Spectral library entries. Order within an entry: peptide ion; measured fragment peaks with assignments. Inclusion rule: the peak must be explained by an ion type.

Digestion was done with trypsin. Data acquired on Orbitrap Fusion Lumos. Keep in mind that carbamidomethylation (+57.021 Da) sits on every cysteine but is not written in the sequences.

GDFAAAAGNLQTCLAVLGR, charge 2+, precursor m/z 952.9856
115.09 40 internal-AA-CO
120.08 343 imm(F)
143.08 63 internal-AA
175.12 101 y_1+
191.12 46 internal-FA-CO
214.12 41 internal-AAA
215.11 28 y_2-NH3+
219.11 129 internal-FA
232.14 189 y_2+
243.11 36 internal-AGN
263.10 22 internal-DF
285.16 28 internal-GNL
290.15 111 internal-FAA
320.12 259 b_3+
328.20 36 y_3-NH3+
334.14 37 internal-DFA
345.22 296 y_3+
363.16 62 a_4+
391.16 136 b_4+
434.20 79 a_5+
444.19 33 b_5-H2O+
444.29 133 y_4+
462.20 178 b_5+
515.23 30 b_6-H2O+
515.33 158 y_5+
533.23 141 b_6+
586.26 24 b_7-H2O+
604.27 34 b_7+
628.41 76 y_6+
788.45 156 y_7+
889.49 348 y_8+
1000.53 103 y_9-NH3+
1017.55 408 y_9+
1130.63 286 y_10+
1227.64 23 y_11-NH3+
1244.68 241 y_11+
1284.67 89 y_12-NH3+
1301.69 999 y_12+
1355.71 62 y_13-NH3+
1372.73 704 y_13+
1426.75 29 y_14-NH3+
1443.77 475 y_14+
1497.79 40 y_15-NH3+
1514.81 207 y_15+
ID confidence: 99%